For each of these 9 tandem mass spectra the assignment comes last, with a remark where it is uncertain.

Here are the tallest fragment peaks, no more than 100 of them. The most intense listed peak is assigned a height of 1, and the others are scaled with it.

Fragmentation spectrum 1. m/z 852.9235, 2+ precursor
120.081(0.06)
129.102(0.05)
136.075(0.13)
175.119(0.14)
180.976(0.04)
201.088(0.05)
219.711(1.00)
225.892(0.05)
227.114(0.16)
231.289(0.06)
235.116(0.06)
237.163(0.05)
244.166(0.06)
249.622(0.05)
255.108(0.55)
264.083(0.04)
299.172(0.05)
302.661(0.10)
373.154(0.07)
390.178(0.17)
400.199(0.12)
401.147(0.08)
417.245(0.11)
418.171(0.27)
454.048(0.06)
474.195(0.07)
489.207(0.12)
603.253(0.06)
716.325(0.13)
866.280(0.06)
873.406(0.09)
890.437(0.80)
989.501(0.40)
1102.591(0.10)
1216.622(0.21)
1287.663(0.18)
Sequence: [+26.0157]-NNYANIVPFNDIER [85%]
Matched intensity: 67%
Residues whose order the peaks leave open: N1-N2, P8-D11, I12-E13
Matched peaks: y7 at 890.44; b2 at 255.11; y8 at 989.50; b3 at 418.17; y10 at 1216.62; y11 at 1287.66; a3 at 390.18; a2 at 227.11; y1 at 175.12; immonium Y at 136.08; b6 at 716.33; b4 at 489.21; y3 at 417.25; y9 at 1102.59; y7-NH3 at 873.41; b3-NH3 at 401.15; int. PFND at 474.20; immonium F at 120.08; b5 at 603.25; int. ANI at 299.17

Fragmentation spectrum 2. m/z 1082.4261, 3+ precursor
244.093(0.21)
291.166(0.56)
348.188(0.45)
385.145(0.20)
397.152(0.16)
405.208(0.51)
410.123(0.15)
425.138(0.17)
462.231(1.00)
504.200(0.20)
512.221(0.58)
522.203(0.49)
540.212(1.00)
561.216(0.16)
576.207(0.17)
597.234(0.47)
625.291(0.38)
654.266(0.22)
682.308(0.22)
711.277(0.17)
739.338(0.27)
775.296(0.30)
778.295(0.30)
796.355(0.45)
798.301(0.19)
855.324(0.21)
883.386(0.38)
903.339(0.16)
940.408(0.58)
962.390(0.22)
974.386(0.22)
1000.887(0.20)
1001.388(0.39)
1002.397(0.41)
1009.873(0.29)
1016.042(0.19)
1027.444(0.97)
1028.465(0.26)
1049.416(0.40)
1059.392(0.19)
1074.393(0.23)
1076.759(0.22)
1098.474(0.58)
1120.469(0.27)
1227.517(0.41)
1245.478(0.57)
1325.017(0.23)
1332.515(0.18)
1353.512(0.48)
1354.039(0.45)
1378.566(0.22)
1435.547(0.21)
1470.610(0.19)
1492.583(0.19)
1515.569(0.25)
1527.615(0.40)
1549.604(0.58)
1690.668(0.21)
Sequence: GGSGGSHGGGSGFGGESGGSYGGGEEASGSGGGYGGGSGK plus a sodium ion in place of a proton (+21.982 Da), site not determined [90%]
Matched peaks: y6 at 462.23; b7 at 540.21; y13 at 1027.44; a7 at 512.22; y12 at 940.41; y19 at 1549.60; y14 at 1098.47; b16 at 1245.48; y3 at 291.17; y5 at 405.21; b7-H2O at 522.20; y33 2+ at 1353.51; b8 at 597.23; y4 at 348.19; y10 at 796.36; y15 at 1227.52; b13 at 1002.40; y24 2+ isotope at 1001.39; y11 at 883.39; y7 at 625.29; y19 2+ at 775.30; b25 2+ at 1009.87; y9 at 739.34; b20-H2O at 1515.57; y32 2+ at 1325.02; b26 2+ at 1074.39; y8 at 682.31; b9 at 654.27; p-NH3 3+ at 1076.76; y17 at 1435.55; int. GGE at 244.09; b12 at 855.32; y24 2+ at 1000.89; b6-H2O at 385.15; y18 at 1492.58; b11 at 798.30; b17 at 1332.52; b10 at 711.28

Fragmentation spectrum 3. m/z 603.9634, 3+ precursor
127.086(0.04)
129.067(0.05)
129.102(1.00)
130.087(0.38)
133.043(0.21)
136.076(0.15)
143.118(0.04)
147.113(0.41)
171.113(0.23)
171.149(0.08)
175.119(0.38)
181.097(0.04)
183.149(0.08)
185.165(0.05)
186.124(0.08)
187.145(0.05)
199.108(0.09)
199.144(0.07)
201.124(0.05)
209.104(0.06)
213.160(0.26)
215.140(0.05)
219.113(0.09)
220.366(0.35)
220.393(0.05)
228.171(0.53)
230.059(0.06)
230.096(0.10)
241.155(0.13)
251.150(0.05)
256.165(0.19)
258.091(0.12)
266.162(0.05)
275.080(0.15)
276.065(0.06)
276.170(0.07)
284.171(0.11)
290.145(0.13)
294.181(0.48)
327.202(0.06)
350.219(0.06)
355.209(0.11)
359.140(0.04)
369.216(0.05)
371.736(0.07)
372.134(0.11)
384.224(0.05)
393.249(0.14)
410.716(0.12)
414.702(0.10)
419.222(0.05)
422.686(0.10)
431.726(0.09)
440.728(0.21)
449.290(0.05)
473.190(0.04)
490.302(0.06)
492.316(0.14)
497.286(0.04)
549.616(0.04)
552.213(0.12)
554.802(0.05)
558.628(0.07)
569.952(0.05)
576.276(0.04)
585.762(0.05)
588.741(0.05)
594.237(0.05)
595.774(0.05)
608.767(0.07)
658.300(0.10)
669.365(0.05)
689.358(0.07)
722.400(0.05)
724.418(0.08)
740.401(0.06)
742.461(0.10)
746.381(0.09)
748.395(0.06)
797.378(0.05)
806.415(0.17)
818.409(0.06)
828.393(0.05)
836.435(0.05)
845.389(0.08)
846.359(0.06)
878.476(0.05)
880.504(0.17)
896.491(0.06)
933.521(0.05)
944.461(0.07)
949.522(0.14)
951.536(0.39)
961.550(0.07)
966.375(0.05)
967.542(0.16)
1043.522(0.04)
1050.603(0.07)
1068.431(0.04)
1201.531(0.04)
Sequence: TPC[+57.0215]NVEDNHHIVVFK selected as M+1 [98%]
Chemical formula: C79H121N23O24S
Matched intensity: 34%
Residues whose order the peaks leave open: N4-E6, N8-H9, H10-I11
Matched peaks: y1-H2O at 129.10; y2 at 294.18; y1 at 147.11; y1-NH3 at 130.09; a2 at 171.11; immonium C(cam) at 133.04; y3 at 393.25; y4 at 492.32; int. PC[+57.0215]N at 372.13; y6 at 742.46; b2 at 199.11; y6 2+ at 371.74; y2-H2O at 276.17; int. HIV at 350.22; int. HIVV at 449.29; b10-NH3 2+ at 594.24; y13-NH3 2+ at 797.38; y9 2+ at 554.80; y14 3+ at 569.95; b2-H2O at 181.10; b3 at 359.14; y8 2+ at 497.29

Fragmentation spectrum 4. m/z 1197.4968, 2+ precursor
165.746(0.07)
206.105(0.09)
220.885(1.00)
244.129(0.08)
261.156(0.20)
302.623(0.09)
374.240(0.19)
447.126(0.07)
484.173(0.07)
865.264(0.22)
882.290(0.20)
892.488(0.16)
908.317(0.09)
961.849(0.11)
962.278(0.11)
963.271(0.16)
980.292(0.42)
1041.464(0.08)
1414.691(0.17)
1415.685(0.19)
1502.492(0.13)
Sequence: DVDDNGPNDPFYDGTFNVLNK + a calcium ion in place of two protons (+37.947 Da) (site open) [40%]
Matched peaks: b9 at 980.29; b8 at 865.26; y2 at 261.16; y12 isotope at 1415.69; y3 at 374.24; y12 at 1414.69; y8 at 892.49; b9-NH3 at 963.27; b13 at 1502.49; b9-H2O at 962.28; y2-NH3 at 244.13

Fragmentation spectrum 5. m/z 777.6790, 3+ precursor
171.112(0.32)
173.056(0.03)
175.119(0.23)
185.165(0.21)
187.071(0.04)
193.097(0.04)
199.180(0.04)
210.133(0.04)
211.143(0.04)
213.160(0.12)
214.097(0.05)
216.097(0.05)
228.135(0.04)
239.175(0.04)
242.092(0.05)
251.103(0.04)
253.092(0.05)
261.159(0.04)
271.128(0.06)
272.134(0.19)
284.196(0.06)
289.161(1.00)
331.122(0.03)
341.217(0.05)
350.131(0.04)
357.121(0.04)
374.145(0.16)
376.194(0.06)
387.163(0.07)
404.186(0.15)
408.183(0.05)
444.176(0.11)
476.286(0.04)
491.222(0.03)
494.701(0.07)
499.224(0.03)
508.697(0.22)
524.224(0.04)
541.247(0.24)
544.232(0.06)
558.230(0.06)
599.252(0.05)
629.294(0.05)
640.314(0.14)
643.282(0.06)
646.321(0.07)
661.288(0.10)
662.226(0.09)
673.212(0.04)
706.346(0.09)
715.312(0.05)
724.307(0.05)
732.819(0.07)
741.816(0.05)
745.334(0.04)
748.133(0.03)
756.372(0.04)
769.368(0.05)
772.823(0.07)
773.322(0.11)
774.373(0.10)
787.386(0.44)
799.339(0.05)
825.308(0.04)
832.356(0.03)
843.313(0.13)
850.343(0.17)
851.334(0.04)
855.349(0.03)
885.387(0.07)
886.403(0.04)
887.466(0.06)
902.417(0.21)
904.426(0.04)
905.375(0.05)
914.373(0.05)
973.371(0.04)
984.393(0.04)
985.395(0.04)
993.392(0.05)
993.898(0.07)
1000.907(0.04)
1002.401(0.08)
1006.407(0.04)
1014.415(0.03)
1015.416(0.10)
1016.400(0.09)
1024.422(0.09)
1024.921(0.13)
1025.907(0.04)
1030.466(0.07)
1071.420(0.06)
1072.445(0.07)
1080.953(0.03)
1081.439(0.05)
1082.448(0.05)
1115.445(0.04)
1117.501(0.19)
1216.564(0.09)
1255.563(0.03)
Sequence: GILGYTEDEVVSQDFVHDNR with a calcium ion in place of two protons (+37.947 Da) (unlocalised) [90%]
Matched peaks: y2 at 289.16; y6 at 787.39; b2 at 171.11; y4 at 541.25; y1 at 175.12; y7 at 902.42; y2-NH3 at 272.13; y9 at 1117.50; y3 at 404.19; y5 at 640.31; y17 2+ isotope at 1024.92; y17-H2O 2+ at 1015.42; y10 at 1216.56; b9 at 1016.40; y17 2+ at 1024.42; y18-NH3 2+ at 1072.45; y12-H2O 2+ at 732.82; y7-NH3 at 885.39; y3-NH3 at 387.16; y8 at 1030.47; y4 2+ at 271.13; b3 at 284.20; y12 2+ at 741.82; y6-H2O at 769.37; y13 2+ at 799.34; b4 at 341.22; int. HD at 253.09; y15 2+ at 914.37; y15-H2O 2+ at 905.38; int. SQ at 216.10; y4-NH3 at 524.22; b10 at 1115.45; y18 2+ at 1080.95; int. SQD at 331.12; y14-NH3 2+ at 855.35

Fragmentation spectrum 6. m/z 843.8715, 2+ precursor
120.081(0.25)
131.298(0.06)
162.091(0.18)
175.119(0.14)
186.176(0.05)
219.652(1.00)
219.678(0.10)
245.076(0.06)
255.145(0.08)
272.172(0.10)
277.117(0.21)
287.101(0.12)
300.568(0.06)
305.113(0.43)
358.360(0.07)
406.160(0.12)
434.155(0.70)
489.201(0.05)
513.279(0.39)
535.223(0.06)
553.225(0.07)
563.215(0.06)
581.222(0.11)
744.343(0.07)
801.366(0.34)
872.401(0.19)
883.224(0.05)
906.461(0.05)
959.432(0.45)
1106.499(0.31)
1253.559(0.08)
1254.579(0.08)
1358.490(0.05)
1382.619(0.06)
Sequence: [+42.0106]-FDEFFSAGC[+57.0215]APGSPR [85%]
Chemical formula: C75H103N19O24S
Matched intensity: 73%
Residues whose order the peaks leave open: F1-D2, C9-A10, P11-S13
Matched peaks: b3 at 434.16; y10 at 959.43; b2 at 305.11; y5 at 513.28; y8 at 801.37; y11 at 1106.50; immonium F at 120.08; a2 at 277.12; y9 at 872.40; a1 at 162.09; y1 at 175.12; b2-H2O at 287.10; a3 at 406.16; b4 at 581.22; y2 at 272.17; y2-NH3 at 255.15; y12 at 1253.56; y7 at 744.34; a4 at 553.23; int. DE at 245.08; y13 at 1382.62; b4-H2O at 563.22

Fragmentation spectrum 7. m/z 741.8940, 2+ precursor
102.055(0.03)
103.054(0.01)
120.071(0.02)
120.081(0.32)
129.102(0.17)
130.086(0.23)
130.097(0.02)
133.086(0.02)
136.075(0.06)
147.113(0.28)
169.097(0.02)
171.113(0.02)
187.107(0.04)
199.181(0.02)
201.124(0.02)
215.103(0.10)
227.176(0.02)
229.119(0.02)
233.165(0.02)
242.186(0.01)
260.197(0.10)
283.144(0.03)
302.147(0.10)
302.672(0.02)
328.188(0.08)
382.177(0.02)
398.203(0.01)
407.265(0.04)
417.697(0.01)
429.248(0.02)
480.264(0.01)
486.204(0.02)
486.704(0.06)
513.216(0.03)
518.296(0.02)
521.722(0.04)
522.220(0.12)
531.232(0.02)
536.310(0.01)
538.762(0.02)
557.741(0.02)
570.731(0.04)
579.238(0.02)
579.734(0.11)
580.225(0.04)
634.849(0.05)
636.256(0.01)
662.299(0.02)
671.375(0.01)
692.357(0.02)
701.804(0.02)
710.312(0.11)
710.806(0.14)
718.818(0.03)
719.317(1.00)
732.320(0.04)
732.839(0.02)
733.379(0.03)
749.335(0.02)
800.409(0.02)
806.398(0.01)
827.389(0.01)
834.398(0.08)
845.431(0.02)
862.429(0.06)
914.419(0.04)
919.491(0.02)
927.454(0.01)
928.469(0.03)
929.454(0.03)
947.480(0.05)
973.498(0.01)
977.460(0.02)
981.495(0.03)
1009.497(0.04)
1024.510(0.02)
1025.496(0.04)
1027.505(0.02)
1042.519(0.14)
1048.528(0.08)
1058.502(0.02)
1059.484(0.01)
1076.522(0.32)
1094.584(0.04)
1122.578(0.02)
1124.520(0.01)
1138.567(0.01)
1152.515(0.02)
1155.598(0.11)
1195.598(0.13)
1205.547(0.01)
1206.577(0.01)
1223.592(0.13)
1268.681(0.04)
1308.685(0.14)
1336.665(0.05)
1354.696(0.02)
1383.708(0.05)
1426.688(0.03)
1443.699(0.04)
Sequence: VDLLNQEIEFLK with a sodium ion in place of a proton (+21.982 Da); the site is not settled [90%]
Matched peaks: immonium F at 120.08; b9 at 1076.52; y1 at 147.11; y1-NH3 at 130.09; y1-H2O at 129.10; a11 at 1308.69; y8 at 1042.52; b10 at 1223.59; a10 at 1195.60; int. QE[+21.9819]IE at 522.22; y9 at 1155.60; b2 at 215.10; y2 at 260.20; b3 at 328.19; a9 at 1048.53; b7 at 834.40; b8 at 947.48; y10 2+ at 634.85; b11 at 1336.67; y11 at 1383.71; y3 at 407.27; y10 at 1268.68; a2 at 187.11; y8-NH3 at 1025.50; y7 at 928.47; p-NH3 2+ at 733.38; immonium E at 102.06; y8-H2O at 1024.51; a8 at 919.49; y4-H2O at 518.30; int. LL-CO at 199.18; int. DL at 229.12; y11 2+ at 692.36; int. LL at 227.18; int. DL-CO at 201.12; b9-H2O at 1058.50; y6 at 800.41; y4 at 536.31; y2-H2O at 242.19; a7 at 806.40; b9-NH3 at 1059.48; b10-NH3 at 1206.58; y9-NH3 at 1138.57

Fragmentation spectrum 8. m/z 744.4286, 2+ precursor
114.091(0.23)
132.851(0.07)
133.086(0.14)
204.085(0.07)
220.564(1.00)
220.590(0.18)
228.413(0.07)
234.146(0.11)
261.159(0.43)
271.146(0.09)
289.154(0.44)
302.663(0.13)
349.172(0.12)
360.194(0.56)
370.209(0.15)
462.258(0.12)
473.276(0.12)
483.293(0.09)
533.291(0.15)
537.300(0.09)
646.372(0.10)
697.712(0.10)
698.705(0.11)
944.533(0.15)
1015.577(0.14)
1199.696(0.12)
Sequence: [+42.0106]-VFALAANLIAIDSK [80%]
Matched peaks: b3 at 360.19; b2 at 289.15; a2 at 261.16; a1 at 114.09; y5 at 533.29; int. LAAN at 370.21; y9 at 944.53; y10 at 1015.58; y12 at 1199.70; y4 at 462.26; y3 at 349.17; b4 at 473.28; y2 at 234.15; y6 at 646.37; b2-H2O at 271.15

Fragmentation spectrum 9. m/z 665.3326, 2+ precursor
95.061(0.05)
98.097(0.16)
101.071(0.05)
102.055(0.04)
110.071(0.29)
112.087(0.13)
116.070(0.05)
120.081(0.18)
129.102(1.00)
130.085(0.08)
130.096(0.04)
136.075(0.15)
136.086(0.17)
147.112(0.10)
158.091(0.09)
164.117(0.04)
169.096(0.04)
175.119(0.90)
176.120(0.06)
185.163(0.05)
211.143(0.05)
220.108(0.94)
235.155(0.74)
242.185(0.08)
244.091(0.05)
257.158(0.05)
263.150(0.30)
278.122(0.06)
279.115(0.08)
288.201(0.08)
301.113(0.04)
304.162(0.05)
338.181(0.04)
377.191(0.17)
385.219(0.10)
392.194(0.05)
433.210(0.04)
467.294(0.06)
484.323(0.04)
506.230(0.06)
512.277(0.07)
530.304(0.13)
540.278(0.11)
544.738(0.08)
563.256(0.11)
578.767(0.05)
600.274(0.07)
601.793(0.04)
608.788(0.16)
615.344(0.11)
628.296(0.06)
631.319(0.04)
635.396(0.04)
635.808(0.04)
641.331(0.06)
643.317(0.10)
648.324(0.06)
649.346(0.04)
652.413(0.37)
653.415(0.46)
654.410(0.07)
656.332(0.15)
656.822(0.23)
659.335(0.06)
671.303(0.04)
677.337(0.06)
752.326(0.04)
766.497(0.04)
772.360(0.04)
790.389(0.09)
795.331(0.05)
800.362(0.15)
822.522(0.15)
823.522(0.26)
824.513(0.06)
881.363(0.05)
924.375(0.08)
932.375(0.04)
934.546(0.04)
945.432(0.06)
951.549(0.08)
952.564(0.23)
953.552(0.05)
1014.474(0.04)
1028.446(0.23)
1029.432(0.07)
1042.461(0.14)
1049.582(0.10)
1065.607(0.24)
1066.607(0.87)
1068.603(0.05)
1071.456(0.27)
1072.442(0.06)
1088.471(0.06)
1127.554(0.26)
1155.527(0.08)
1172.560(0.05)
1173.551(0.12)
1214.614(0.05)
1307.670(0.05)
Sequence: IKFEMEQNLR plus a sodium ion in place of a proton (+21.982 Da), site not determined [90%]
Matched peaks: y1 at 175.12; y8-NH3 at 1071.46; a9 at 1127.55; p-NH3 2+ at 656.82; immonium F at 120.08; y9 2+ at 608.79; p-H2O 2+ at 656.33; b6 at 800.36; b8 at 1042.46; immonium R-NH3 at 112.09; y4 at 530.30; b4 at 540.28; y3-NH3 at 385.22; y1-NH3 at 158.09; y6 at 790.39; b2 at 242.19; y8 2+ at 544.74; b9 at 1155.53; y2 at 288.20; y7-NH3 at 924.38; y9-NH3 2+ at 600.27; y8 at 1088.47; y1 isotope at 176.12; y5-H2O at 641.33; y5 at 659.34; immonium Q at 101.07; immonium E at 102.06; a6 at 772.36

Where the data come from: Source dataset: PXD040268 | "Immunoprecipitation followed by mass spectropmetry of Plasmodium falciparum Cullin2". Sample from Plasmodium falciparum 3D7. Sample conditions: material: asexual blood-stage parasites (saponin-isolated); genotype: PfCullin-2-cDDHA knock-in (HA-tagged); treatment: bait PfCullin-2-HA; extract: anti-HA immunoprecipitate. Proteolytic enzyme: trypsin. Precursors were fragmented using HCD; instrument: Q Exactive HF.